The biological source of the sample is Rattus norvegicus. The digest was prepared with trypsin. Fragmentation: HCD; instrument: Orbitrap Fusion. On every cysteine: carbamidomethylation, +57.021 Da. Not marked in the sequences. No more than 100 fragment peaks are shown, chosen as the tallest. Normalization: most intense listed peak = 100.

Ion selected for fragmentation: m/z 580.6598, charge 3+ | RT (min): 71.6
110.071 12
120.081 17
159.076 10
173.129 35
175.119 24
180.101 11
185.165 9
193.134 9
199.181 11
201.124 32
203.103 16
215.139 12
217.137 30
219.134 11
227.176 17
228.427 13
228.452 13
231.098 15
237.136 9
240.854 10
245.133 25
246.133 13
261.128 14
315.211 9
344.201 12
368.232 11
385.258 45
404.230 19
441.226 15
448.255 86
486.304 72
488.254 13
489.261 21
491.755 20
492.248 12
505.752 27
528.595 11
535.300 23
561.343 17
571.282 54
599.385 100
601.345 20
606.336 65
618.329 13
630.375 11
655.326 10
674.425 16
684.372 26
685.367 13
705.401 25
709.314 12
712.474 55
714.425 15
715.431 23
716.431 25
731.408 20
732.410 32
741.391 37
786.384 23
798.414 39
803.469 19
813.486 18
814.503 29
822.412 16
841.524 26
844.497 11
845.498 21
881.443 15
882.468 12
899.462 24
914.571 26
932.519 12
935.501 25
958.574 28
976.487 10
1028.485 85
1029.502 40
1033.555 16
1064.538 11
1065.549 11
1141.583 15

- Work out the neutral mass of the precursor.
  1738.958 Da, found by subtracting 1.00728 from the m/z and multiplying the difference by 3.

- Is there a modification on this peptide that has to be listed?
  No, there is none to report.

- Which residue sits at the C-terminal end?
  The residue is arginine (R).

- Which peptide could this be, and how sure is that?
  #1 RLDADLGGTEILTPLR | 0.99

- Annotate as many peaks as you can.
  175.119 y1, 193.134 y3^2, 368.232 y3-NH3, 385.258 y3, 441.226 b9-H2O^2, 486.304 y4, 505.752 b10-H2O^2, 571.282 b5, 599.385 y5, 684.372 b6, 712.474 y6, 741.391 b7, 798.414 b8, 841.524 y7, 881.443 b9-H2O, 899.462 b9, 1028.485 b10, 1141.583 b11

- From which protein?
  von Willebrand factor A domain-containing protein 5A (Vwa5a, Q75WE7), residues 359 to 374.

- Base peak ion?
  The peak at m/z 599.385 comes from y5, that is, the last 5 residues (LTPLR), charge 1+.